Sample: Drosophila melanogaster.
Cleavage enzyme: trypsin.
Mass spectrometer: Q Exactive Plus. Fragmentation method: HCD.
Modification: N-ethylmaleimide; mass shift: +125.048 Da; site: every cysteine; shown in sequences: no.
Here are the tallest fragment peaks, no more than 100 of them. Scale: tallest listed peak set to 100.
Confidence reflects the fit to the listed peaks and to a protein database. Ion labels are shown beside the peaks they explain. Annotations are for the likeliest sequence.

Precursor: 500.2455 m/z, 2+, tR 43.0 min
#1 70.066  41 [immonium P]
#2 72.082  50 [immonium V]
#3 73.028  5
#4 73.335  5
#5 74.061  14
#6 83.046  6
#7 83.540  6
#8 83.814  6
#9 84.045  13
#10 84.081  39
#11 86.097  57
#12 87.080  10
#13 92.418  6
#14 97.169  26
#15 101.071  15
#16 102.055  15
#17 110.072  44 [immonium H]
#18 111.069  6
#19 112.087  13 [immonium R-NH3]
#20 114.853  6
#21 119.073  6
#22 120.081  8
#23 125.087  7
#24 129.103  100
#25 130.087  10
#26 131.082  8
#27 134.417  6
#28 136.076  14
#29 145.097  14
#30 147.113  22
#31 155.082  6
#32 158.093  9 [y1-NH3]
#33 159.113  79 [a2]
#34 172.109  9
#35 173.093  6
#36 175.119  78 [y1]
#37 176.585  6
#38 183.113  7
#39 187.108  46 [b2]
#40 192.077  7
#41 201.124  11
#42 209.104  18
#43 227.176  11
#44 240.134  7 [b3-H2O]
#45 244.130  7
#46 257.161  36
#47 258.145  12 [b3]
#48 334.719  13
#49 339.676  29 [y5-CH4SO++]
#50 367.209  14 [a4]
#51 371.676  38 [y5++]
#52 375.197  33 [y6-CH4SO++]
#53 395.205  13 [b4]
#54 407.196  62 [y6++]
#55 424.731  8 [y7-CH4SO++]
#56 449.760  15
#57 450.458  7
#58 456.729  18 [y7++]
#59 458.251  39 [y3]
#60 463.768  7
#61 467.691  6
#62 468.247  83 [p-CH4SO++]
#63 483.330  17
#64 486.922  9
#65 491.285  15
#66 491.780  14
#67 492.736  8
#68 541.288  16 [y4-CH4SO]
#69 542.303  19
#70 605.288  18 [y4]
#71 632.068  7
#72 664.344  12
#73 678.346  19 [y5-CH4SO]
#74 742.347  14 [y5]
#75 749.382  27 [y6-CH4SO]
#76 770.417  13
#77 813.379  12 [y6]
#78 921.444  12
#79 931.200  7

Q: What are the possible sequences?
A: SVAHM[Oxidation]PWR [firm, 99%]